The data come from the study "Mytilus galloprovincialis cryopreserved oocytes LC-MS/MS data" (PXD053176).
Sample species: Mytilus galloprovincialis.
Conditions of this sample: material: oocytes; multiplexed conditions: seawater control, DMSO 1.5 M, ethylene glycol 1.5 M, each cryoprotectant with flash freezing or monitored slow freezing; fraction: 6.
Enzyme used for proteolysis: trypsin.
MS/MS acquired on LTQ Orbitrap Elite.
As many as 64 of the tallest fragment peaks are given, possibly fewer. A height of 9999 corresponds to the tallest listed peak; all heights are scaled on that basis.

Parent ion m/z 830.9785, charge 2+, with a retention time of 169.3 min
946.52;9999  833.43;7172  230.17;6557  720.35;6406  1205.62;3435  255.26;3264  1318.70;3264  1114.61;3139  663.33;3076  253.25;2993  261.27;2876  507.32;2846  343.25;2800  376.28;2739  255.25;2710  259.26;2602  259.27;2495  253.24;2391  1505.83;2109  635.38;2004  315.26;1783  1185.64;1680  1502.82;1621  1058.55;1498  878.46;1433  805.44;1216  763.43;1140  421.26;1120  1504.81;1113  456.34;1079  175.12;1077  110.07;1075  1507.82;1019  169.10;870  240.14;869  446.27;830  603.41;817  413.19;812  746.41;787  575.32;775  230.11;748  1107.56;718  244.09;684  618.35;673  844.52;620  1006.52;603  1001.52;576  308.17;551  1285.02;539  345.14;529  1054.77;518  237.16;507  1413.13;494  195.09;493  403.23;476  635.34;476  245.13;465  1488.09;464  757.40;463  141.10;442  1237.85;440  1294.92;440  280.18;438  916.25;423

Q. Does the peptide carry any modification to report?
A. Yes. To report: a TMT 6/10/11-plex tag on the N-terminus.

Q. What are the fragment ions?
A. y1 (175.12); y4 (446.27); y5 (575.32); y9 (1001.52); y10 (1058.55); y11 (1205.62); y12 (1318.70); b1 (343.25); b2 (456.34); b3 (603.41); b6 (844.52); y2-NH3 (245.13); a1 (315.26); tag ion (230.17)

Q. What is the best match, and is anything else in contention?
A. (tmt)-ILFGPSLEEALSR
Reliability: 0.99

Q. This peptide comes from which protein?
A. Nuclear pore complex protein Nup205 (MGAL_10B047210, A0A8B6G6A8), residues 1780 to 1792.

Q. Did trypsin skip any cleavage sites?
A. Zero missed sites.